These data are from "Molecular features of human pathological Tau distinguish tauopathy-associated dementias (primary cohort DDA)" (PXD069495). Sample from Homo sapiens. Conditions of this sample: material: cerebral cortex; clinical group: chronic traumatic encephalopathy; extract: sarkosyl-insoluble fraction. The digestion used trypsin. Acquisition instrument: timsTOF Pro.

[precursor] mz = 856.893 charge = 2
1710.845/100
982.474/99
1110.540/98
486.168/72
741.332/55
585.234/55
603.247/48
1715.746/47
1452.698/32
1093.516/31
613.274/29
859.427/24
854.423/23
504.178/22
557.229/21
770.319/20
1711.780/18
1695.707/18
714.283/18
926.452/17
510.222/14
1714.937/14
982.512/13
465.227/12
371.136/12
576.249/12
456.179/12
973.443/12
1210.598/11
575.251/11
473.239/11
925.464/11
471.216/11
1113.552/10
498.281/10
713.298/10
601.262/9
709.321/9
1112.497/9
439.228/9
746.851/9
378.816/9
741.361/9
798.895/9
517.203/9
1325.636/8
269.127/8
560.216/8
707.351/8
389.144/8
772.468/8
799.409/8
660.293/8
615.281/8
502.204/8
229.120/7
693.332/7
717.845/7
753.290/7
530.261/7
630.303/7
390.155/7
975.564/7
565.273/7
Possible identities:
1. EMQDVQGALQC[Propionamide]YTR 99%
Modified residues: propionamide on C11; Calculated monoisotopic mass: 1711.7658 Da; Explained intensity: 53%; Protein: UDP-N-acetylglucosamine--peptide N-acetylglucosaminyltransferase 110 kDa subunit (OGT, O15294); Position in protein: 407-420; Neutral mass: 1711.771 Da
Labelled peaks: 439.228: y3 +YTR, 613.274: y4 +C[Propionamide], 741.332: y5 +Q, 854.423: y6 +L, 925.464: y7 +A, 982.474: y8 +G, 1110.540: y9 +Q, 1452.698: y12 +QDV, 389.144: b3 +EMQ, 504.178: b4 +D, 603.247: b5 +V, 1093.516: y9-NH3, 717.845: y12-H2O 2+, 371.136: b3-H2O, 486.168: b4-H2O, 585.234: b5-H2O, 713.298: b6-H2O, 714.283: b6-NH3, 770.319: b7-H2O, 575.251: a5